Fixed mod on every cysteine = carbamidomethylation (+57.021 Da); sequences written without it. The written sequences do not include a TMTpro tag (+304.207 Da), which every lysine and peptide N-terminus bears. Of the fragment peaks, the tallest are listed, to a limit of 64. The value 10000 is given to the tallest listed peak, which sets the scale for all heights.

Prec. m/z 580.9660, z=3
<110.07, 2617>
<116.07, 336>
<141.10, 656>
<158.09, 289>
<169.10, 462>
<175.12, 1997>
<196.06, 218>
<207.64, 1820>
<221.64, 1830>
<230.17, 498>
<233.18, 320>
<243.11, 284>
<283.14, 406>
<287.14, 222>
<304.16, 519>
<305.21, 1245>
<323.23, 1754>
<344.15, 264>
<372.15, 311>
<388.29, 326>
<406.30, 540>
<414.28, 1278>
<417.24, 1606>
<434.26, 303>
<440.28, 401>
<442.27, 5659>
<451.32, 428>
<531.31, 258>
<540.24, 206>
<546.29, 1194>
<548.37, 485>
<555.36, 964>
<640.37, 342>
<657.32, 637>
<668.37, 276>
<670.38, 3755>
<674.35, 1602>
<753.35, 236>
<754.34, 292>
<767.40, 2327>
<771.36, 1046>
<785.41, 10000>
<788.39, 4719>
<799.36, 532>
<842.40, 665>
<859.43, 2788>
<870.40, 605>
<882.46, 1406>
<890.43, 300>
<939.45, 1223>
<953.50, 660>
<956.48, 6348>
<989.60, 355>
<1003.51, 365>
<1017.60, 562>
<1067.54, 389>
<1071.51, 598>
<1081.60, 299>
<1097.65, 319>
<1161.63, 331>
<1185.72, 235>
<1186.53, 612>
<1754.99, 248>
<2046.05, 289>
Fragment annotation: 110.07 = H immonium, 141.10 = int. PA-CO, 158.09 = y1-NH3, 169.10 = int. PA, 175.12 = y1, 221.64 = b1++, 243.11 = int. NQ, 283.14 = int. PAN, 287.14 = y2-NH3, 304.16 = y2, 305.21 = cleaved tag, 344.15 = int. LDD, 372.15 = int. NQE, 414.28 = a1, 417.24 = y3, 442.27 = b1, 540.24 = int. PANQE, 546.29 = y4, 555.36 = b2, 657.32 = y5-NH3, 670.38 = b3, 674.35 = y5, 767.40 = b4-H2O, 771.36 = y6-NH3, 785.41 = b4, 788.39 = y6, 842.40 = y7-NH3, 859.43 = y7, 882.46 = b5, 939.45 = y8-NH3, 953.50 = b6, 956.48 = y8, 1067.54 = b7, 1071.51 = y9, 1186.53 = y10
Interpretation: HLDDPANQEIER
Estimated confidence: 0.99
Chemical formula: C67[13C]7H118N20[15N]2O26; Monoisotopic mass: 1739.8763 Da; Intensity explained: 82%; Cleavages seen: 11 of 11; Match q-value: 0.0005; From protein: Aconitate hydratase, mitochondrial (Aco2, Q9ER34); Protein's organism: Rattus norvegicus; Specificity: one end was not made by the enzyme

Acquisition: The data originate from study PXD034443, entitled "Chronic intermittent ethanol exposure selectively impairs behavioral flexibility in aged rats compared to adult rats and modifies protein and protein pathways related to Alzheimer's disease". The sample originates from Rattus norvegicus. Recorded for this sample: material: hippocampus; time: aged (70 weeks old at start); tmt mix: ethanol gavage and water gavage rats; fraction: 4. The protease here was trypsin. Source instrument: Q Exactive HF.